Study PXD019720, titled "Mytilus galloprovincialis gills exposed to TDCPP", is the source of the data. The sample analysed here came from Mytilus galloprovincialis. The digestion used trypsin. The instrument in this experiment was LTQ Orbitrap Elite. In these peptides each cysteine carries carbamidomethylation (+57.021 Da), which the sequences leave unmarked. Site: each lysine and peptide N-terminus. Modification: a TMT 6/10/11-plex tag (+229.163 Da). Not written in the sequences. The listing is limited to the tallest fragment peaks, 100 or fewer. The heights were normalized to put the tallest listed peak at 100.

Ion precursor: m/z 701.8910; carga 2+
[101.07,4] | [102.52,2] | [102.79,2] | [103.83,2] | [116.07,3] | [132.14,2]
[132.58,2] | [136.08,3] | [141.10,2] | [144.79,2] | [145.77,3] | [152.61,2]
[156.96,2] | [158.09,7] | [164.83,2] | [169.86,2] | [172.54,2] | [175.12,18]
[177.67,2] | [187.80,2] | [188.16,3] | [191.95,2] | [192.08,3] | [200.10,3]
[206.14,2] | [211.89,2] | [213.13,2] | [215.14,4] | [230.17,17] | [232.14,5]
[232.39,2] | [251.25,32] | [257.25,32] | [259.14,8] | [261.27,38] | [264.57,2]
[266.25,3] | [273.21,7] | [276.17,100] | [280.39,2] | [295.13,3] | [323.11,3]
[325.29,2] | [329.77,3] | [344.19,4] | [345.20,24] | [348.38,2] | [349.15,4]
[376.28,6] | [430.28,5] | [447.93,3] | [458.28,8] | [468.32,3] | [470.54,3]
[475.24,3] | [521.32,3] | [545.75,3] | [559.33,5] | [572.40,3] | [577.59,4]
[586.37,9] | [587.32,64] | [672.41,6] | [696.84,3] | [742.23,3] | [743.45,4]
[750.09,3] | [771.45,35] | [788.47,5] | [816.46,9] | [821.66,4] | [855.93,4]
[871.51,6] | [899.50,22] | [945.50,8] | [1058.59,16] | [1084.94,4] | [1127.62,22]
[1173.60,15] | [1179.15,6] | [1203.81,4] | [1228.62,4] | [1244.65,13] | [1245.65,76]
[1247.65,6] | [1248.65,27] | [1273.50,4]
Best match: DLEIAQLDTR [near certain]
PTMs: only the fixed ones
Share of listed intensity explained: 48%
Backbone bonds with an ion: 7 of 9
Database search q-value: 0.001
From protein: Sarcolemmal membrane-associated protein (MGAL_10B075271, A0A8B6FWP6)
Protein's organism: Mytilus galloprovincialis
Explained peaks: 101.07 [imm. Q] | 158.09 [y1-NH3+] | 175.12 [y1+] | 200.10 [internal AQ] | 230.17 [tag ion] | 259.14 [y2-NH3+] | 276.17 [y2+] | 345.20 [b1+] | 430.28 [a2+] | 458.28 [b2+] | 559.33 [a3+] | 587.32 [b3+] | 743.45 [a5+] | 771.45 [b5+] | 816.46 [y7+] | 871.51 [a6+] | 899.50 [b6+] | 945.50 [y8+] | 1058.59 [y9+] | 1127.62 [b8+]